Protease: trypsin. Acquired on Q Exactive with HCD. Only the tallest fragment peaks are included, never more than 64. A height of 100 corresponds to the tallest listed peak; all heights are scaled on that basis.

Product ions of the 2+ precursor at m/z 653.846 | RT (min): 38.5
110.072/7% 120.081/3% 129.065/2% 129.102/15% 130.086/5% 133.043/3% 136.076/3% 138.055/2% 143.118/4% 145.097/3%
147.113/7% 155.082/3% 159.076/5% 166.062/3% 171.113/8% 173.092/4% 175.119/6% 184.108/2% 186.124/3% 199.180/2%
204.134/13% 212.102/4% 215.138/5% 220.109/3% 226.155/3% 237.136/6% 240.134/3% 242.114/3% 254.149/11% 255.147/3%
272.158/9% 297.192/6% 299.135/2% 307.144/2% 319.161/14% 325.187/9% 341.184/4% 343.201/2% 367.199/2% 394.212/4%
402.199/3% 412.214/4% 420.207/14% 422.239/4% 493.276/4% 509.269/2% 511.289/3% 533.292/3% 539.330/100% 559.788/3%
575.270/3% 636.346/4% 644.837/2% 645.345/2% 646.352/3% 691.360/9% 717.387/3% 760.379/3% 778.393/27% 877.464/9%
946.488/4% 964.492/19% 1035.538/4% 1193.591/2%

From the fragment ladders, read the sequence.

For the precursor at m/z 653.846 in charge state 2+, the neutral mass is 1305.677 Da.

Starting from water plus a proton (19.018), the y series reads from the C-terminus:
y1 147.113: +128.095 = K
y2 204.134: +57.021 = G
y3 319.161: +115.027 = a mass that would fit D
y4 420.207: +101.046 = T
y5 533.292: +113.085 = L/I
y7 691.360: +158.068 = a gap that fits A + S, or G + T (order open)
y8 778.393: +87.033 = S
y9 877.464: +99.071 = V
y10 964.492: +87.028 = S
y11 1035.538: +71.046 = A
y13 1193.591: +158.053 = a gap that fits A + S, or G + T (order open)
Interval from the last y ion to the full peptide (MH+): 113.09 = L/I

b ions: N-terminus first, starting mass one proton (1.007):
b2 171.113: +170.106 = a gap that fits A + V, or G + L/I (order open)
b3 272.158: +101.045 = T
b4 343.201: +71.043 = A

The complement of y 1193.591 lies 57.01 from b 171.113: G

From these steps alone: LGTASVS[gap 158.068]LT[gap 115.027]GK. L is written for L/I.

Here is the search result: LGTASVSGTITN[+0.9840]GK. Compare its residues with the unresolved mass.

The gap of 158.068 is GT, calculated 158.069.
The gap of 115.027 is N[+0.9840], calculated 115.027.
The peptide's calculated mass is 1305.678 Da.

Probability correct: 99%
Fragment assignments:
y_1-H2O	129.102
y_1-NH3	130.086
a_2	143.118
TA-CO internal	145.097
y_1	147.113
TA-H2O internal	155.082
GT internal	159.076
b_2	171.113
TA internal	173.092
y_2-H2O	186.124
y_2	204.134
TI internal	215.138
b_3-H2O	254.149
b_3	272.158
y_3	319.161
b_4-H2O	325.187
b_4	343.201
y_4-H2O	402.199
b_5-H2O	412.214
y_4	420.207
y_11-H2O^2	509.269
b_6-H2O	511.289
y_5	533.292
y_12-H2O^2	559.788
precursor-H2O^2	644.837
y_7	691.360
y_8-H2O	760.379
y_8	778.393
y_9	877.464
y_10-H2O	946.488
y_10	964.492
y_11	1035.538
y_13	1193.591